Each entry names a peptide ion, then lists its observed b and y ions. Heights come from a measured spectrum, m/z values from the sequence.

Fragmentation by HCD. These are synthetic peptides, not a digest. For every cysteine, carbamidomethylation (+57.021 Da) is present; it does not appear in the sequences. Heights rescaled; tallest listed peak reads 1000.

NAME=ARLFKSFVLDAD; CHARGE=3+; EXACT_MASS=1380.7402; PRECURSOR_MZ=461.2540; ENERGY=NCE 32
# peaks
(134.045,1000) [y1+];
(616.393,341) [b5+];
(488.298,288) [b4+];
(475.285,198) [b8++];
(589.340,186) [b10++];
(205.082,163) [y2+];
(425.750,128) [b7++];
(850.493,102) [b7+];
(341.230,84) [b3+];
(703.425,68) [b6+];
(228.146,67) [b2+];
(531.827,56) [b9++];
(949.562,50) [b8+]

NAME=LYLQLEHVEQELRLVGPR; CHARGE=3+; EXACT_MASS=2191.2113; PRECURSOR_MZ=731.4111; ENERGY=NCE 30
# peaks
(958.539,1000) [y16++];
(837.968,992) [y14++];
(901.997,875) [y15++];
(781.426,874) [y13++];
(277.155,855) [b2+];
(716.905,723) [y12++];
(405.769,219) [y7++];
(390.239,199) [b3+];
(648.375,168) [y11++];
(1040.071,141) [y17++];
(598.841,129) [y10++];
(518.297,110) [b4+];
(534.320,95) [y9++];
(175.119,60) [y1+];
(760.424,57) [b6+];
(631.381,54) [b5+];
(826.444,40) [b13++];
(541.346,39) [y5+];
(271.176,33) [y5++]

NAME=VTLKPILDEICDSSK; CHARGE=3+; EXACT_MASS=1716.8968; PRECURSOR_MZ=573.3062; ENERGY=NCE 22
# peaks
(596.234,1000) [y5+];
(759.398,874) [y13++];
(809.921,500) [y14++];
(201.123,448) [b2+];
(709.319,430) [y6+];
(1009.593,371) [b9+];
(505.300,347) [b9++];
(953.388,332) [y8+];
(652.439,287) [b6+];
(355.163,234) [y6++];
(838.361,218) [y7+];
(477.198,213) [y8++];
(765.523,197) [b7+];
(440.779,179) [b8++];
(880.550,146) [b8+];
(436.204,128) [y4+];
(702.856,110) [y12++];
(561.842,99) [b10++];
(383.265,91) [b7++];
(533.740,85) [y9++];
(298.621,85) [y5++];
(638.808,73) [y11++];
(1276.609,70) [y11+];
(321.177,70) [y3+];
(539.355,64) [b5+];
(419.684,59) [y7++];
(147.113,41) [y1+];
(1122.677,34) [b10+];
(1066.472,24) [y9+];
(234.145,20) [y2+];
(641.857,14) [b11++];
(326.723,13) [b6++];
(699.371,11) [b12++]

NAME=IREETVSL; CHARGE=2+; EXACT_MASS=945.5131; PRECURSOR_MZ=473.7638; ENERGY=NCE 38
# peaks
(219.134,1000) [y2+];
(629.325,992) [b5+];
(132.102,955) [y1+];
(528.278,534) [b4+];
(728.394,331) [b6+];
(815.426,176) [b7+];
(270.192,103) [b2+];
(399.235,81) [b3+]

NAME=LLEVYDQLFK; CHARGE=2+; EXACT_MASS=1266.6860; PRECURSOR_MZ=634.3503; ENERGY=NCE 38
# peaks
(227.175,1000) [b2+];
(294.181,557) [y2+];
(813.414,426) [y6+];
(356.218,303) [b3+];
(407.265,302) [y3+];
(147.113,272) [y1+];
(650.351,272) [y5+];
(1041.525,266) [y8+];
(912.483,244) [y7+];
(535.324,238) [y4+];
(1154.609,52) [y9+];
(455.286,22) [b4+];
(861.435,20) [b7+]

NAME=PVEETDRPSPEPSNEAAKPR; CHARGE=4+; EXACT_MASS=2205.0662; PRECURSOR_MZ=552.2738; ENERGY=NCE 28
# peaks
(670.656,1000) [y18+++];
(197.128,375) [b2+];
(485.259,295) [y9++];
(703.678,284) [y19+++];
(619.288,201) [b11++];
(471.304,193) [y4+];
(542.341,193) [y5+];
(627.641,188) [y17+++];
(272.172,121) [y2+];
(271.674,112) [y5++];
(584.627,111) [y16+++];
(326.171,95) [b3+];
(400.267,60) [y3+];
(393.217,57) [y7++];
(598.307,53) [y11++];
(711.331,50) [b13++];
(512.602,50) [y14+++];
(768.352,50) [b14++];
(414.198,49) [b7++];
(832.874,48) [b15++];
(556.261,44) [b5+];
(506.241,41) [b9++];
(550.945,40) [y15+++];
(455.214,38) [b4+];
(336.195,35) [y6++];
(690.349,34) [y13++];
(785.426,30) [y7+];
(969.511,28) [y9+];
(236.156,27) [y4++];
(876.437,22) [y16++];
(872.458,19) [y8+];
(940.958,16) [y17++];
(1237.570,16) [b11+];
(868.392,15) [b16++];
(460.569,10) [y13+++];
(827.389,9) [b7+];
(641.823,9) [y12++];
(175.119,9) [y1+];
(667.815,9) [b12++];
(1005.480,8) [y18++];
(549.781,7) [y10++];
(1011.474,7) [b9+];
(200.637,6) [y3++];
(399.207,5) [y11+++];
(436.733,4) [y8++];
(462.725,4) [b8++]

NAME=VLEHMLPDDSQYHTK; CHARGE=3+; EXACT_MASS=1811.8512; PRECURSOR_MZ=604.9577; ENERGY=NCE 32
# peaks
(610.302,1000) [b5+];
(723.386,978) [b6+];
(545.744,678) [y9++];
(548.283,591) [y4+];
(1090.480,522) [y9+];
(385.219,442) [y3+];
(248.160,432) [y2+];
(763.373,405) [y6+];
(479.261,402) [b4+];
(213.160,390) [b2+];
(382.190,372) [y6++];
(878.400,318) [y7+];
(993.427,312) [y8+];
(676.341,228) [y5+];
(147.113,138) [y1+];
(439.704,124) [y7++];
(736.335,124) [y12++];
(1050.492,99) [b9+];
(1203.564,97) [y10+];
(935.466,81) [b8+];
(602.286,68) [y10++];
(1334.604,65) [y11+];
(857.399,48) [y14++];
(783.356,45) [b13++];
(362.197,37) [b6++];
(497.217,36) [y8++];
(525.750,35) [b9++];
(569.266,34) [b10++];
(800.857,33) [y13++];
(342.202,31) [b3+];
(1137.525,29) [b10+];
(1428.646,27) [b12+];
(667.806,25) [y11++];
(410.723,25) [b7++];
(1265.583,23) [b11+];
(338.674,22) [y5++];
(305.655,22) [b5++];
(274.645,20) [y4++];
(833.880,17) [b14++];
(633.295,14) [b11++]